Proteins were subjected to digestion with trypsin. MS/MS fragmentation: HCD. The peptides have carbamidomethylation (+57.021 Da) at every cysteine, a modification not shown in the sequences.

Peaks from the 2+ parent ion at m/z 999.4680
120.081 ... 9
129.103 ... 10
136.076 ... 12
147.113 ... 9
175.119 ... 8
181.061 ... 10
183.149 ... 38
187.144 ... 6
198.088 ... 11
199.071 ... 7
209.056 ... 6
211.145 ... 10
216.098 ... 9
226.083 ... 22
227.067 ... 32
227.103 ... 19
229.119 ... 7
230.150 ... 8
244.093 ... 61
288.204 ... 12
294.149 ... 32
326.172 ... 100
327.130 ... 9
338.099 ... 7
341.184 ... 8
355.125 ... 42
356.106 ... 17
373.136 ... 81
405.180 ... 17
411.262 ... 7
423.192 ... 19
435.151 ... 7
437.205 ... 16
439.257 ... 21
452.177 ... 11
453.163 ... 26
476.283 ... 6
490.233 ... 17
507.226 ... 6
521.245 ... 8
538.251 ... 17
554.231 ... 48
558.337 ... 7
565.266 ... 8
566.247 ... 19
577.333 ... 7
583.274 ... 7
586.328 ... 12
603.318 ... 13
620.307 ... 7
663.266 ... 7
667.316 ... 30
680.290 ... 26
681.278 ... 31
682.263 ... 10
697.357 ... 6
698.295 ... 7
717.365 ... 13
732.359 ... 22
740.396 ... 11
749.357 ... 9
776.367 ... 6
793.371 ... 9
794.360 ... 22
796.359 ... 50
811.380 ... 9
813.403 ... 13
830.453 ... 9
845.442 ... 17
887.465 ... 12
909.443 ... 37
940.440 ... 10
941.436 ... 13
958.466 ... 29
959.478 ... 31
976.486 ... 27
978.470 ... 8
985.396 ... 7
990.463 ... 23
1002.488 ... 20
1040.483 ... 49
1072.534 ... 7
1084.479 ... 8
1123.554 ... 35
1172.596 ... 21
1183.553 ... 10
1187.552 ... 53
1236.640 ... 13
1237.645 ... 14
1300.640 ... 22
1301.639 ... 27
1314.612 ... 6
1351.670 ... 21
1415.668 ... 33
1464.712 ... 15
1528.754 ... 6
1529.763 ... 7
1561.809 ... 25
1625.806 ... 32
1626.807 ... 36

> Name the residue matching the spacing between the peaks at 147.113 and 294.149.
Peak-to-peak difference 147.036; matches methionine (M) with oxidation, residue mass 147.035.

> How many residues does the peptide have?
It contains 16 residues.

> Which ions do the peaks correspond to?
y1 = 147.11, y2 = 294.15, y3 = 423.19, y4 = 554.23, y5 = 667.32, y6 = 796.36, y7 = 909.44, y8 = 1040.48, y9 = 1187.55, y10 = 1300.64, y11 = 1415.67, y12 = 1528.75, y13 = 1625.81, y13 2+ = 813.40, b2 = 244.09, b3 = 373.14, b5 = 583.27, b6 = 698.30, b7 = 811.38, y1-H2O = 129.10, y2-CH4SO = 230.15, y3-H2O = 405.18, y4-CH4SO = 490.23, y5-CH4SO = 603.32, y6-CH4SO = 732.36, y7-CH4SO = 845.44, y8-CH4SO = 976.49, y9-CH4SO = 1123.55, y10-CH4SO = 1236.64, y11-CH4SO = 1351.67, y13-CH4SO = 1561.81, b2-H2O = 226.08, b2-NH3 = 227.07, b3-H2O = 355.13, b3-NH3 = 356.11, b4-H2O = 452.18, b4-NH3 = 453.16, b5-H2O = 565.27, b5-NH3 = 566.25, b6-H2O = 680.29, b6-NH3 = 681.28, b7-H2O = 793.37, b7-NH3 = 794.36, b8-H2O = 940.44, a2 = 216.10, prec-H2O 2+ = 990.46, internal-PI-CO = 183.15, internal-PI = 211.15, internal-EP = 227.10, internal-ID = 229.12, internal-PID = 326.17, internal-PIDL = 439.26, internal-DLFM = 507.23, internal-FMIE = 521.25, internal-PIDLF = 586.33, internal-PIDLFM = 717.37, imm. F = 120.08, y10-CH4SO 13C = 1237.65, y10 13C = 1301.64, y12 13C = 1529.76, y13 13C = 1626.81

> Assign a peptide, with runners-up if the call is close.
* QDEPIDLFMIEIMEM(+15.99)K (almost certain)

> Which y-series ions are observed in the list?
y1, y2, y3, y4, y5, y6, y7, y8, y9, y10, y11, y12 and y13.

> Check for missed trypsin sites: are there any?
No missed sites.

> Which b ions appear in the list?
b2, b3, b5, b6 and b7.